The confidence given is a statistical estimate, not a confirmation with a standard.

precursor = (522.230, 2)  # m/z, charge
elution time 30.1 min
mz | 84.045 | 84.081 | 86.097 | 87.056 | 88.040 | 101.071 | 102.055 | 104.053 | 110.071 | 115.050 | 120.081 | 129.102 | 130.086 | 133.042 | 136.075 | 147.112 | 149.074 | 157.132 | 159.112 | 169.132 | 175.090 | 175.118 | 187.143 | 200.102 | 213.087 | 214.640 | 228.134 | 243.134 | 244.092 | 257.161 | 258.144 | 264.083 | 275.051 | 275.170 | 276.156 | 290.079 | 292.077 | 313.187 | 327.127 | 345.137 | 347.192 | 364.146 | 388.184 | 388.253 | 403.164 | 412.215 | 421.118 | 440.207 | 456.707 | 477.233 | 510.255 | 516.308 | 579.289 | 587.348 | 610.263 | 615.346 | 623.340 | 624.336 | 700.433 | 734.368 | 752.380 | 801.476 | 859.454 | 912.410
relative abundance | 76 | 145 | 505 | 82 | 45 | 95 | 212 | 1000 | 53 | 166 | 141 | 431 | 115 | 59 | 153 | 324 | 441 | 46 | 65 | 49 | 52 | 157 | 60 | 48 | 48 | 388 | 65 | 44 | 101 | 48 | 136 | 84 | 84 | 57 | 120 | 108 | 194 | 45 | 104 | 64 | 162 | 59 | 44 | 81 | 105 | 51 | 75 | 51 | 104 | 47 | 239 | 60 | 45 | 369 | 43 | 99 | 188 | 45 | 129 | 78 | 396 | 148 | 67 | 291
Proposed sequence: MC(cam)EIYAEK - 0.99
Mods: carbamidomethylation on C2; Formula: C44H70N10O15S2; Calculated monoisotopic mass: 1042.4464 Da; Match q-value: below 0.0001; From protein: Neurochondrin-like protein (103316962, A0A7M7M241); Measured neutral mass: 1042.445 Da
Fragment annotation:
  84.045 imm E-H2O
  84.081 imm K-NH3
  86.097 imm L/I
  102.055 imm E
  104.053 imm M
  129.102 y1-H2O
  130.086 y1-NH3
  133.042 imm C(cam)
  136.075 imm Y
  147.112 y1
  243.134 internal EI
  258.144 y2-H2O
  264.083 a2
  276.156 y2
  290.079 internal C(cam)E
  292.077 b2
  347.192 y3
  364.146 internal YAE
  403.164 internal C(cam)EI
  421.118 b3
  456.707 y7²⁺
  477.233 internal EIYA
  510.255 y4
  623.340 y5
  734.368 y6-H2O
  752.380 y6
  912.410 y7
Another precursor seems to contribute: GGETIAQLQK/2 at m/z 522.79, with b2 115.050, b3 244.092, y2 275.170, b4 345.137, y3 388.253, y5 587.348, y6 700.433, y7 801.476

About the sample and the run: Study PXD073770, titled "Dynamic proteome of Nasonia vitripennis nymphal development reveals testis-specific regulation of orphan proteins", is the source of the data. Source organism: Nasonia vitripennis. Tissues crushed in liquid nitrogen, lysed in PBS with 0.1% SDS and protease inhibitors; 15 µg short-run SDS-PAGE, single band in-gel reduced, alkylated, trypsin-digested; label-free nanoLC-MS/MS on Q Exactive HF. The proteins were cleaved with trypsin. The mass spectrometer was Q Exactive HF.